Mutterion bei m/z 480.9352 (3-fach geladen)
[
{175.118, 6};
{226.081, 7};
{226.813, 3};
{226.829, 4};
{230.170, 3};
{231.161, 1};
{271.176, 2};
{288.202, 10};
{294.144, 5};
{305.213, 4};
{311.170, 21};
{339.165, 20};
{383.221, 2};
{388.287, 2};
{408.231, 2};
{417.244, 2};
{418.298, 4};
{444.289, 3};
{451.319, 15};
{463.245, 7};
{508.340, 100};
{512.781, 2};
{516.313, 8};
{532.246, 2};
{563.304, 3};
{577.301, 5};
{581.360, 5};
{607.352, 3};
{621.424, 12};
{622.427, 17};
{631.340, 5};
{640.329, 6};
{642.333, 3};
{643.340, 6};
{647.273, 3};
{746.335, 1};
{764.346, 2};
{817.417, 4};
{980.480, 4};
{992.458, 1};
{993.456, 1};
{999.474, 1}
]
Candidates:
#1 (tmtpro)-RYWDVELR (prob. 0.99)
Elemental formula: C60[13C]7H102N16[15N]2O17 | Cleavages seen: 7 of 7 | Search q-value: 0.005 | Specificity: one end was not made by the enzyme | Residues the ladder does not order: none
Interpreted peaks: 175.118 -> y1 | 231.161 -> b1²⁺ | 271.176 -> y2-NH3 | 288.202 -> y2 | 305.213 -> tag ion | 417.244 -> y3 | 463.245 -> b4²⁺ | 512.781 -> b5²⁺ | 516.313 -> y4 | 577.301 -> b6²⁺ | 607.352 -> b2-NH3 | 631.340 -> y5 | 817.417 -> y6 | 980.480 -> y7

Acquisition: The enzyme used for digestion was trypsin. Instrument: Orbitrap Fusion Lumos.